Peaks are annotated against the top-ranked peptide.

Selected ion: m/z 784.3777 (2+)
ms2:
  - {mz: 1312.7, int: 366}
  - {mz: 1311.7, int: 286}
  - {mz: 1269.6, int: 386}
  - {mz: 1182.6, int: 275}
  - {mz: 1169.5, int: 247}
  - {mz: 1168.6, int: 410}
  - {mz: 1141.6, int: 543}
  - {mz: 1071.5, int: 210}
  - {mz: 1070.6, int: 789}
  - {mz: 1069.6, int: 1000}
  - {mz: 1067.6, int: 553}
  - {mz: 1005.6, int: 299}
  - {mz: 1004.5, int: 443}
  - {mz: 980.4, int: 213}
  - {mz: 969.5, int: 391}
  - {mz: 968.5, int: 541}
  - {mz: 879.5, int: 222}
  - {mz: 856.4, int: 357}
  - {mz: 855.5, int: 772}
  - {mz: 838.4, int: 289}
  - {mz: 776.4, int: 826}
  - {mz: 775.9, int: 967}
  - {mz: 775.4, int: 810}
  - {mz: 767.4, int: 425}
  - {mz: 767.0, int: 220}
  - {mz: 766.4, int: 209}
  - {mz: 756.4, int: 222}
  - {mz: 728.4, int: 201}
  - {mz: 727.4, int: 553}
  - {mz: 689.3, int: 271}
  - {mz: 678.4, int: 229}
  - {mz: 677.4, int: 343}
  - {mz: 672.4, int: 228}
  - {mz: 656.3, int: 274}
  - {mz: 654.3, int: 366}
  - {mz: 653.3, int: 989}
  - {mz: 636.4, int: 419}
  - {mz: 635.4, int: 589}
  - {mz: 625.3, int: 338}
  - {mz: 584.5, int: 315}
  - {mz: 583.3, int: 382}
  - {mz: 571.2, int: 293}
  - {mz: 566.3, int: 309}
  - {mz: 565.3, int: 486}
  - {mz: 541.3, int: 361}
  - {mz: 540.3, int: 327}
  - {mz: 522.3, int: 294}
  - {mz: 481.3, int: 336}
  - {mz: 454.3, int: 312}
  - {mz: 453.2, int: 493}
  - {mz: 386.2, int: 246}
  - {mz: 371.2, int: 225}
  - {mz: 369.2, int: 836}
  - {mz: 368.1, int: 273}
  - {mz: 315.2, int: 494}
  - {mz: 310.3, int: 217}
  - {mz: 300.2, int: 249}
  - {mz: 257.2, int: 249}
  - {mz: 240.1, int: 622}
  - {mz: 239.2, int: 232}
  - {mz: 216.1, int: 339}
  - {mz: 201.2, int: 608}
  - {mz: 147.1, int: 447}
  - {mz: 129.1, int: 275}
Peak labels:
ion	m/z
y1 +K	147.1
y2 +Y	310.3
y4 +C[+57.0215]A	541.3
y5 +D	656.3
y6 +A	727.4
y7 +Q	855.5
y8 +I	968.5
y9 +T	1069.6
y10 +I	1182.6
y11 +E	1311.7
b2 +QQ	257.2
b3 +E	386.2
y1-H2O	129.1
y7-NH3	838.4
b2-H2O	239.2
b2-NH3	240.1
b3-H2O	368.1
b3-NH3	369.2
b4-H2O	481.3
b5-NH3	583.3
precursor-H2O^2	775.4
y6 M+1	728.4
y7 M+1	856.4
y8 M+1	969.5
y9 M+1	1070.6
Assignment: QQEITIQADC[+57.0215]AYK
Confidence in the match: 0.99
Lower-ranked matches: none
Mods: carbamidomethylation on C10
Formula: C66H106N18O24S
Monoisotopic mass: 1566.7348 Da
Error: +3.8 ppm
Cleavages seen: 10 of 12
Protein match: Metal dependent phosphohydrolase (Nmar_0735, A9A4E2)
Position in protein: 261-273
Observed mass: 1566.741 Da

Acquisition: Organism of origin: Nitrosopumilus maritimus SCM1. Conditions of this sample: strain: SCM1; material: whole cells; medium: trace metal clean medium with 1 mM ammonia. Proteolytic enzyme: trypsin. MS instrument: Orbitrap Fusion. Fragment tolerance: 0.5 m/z.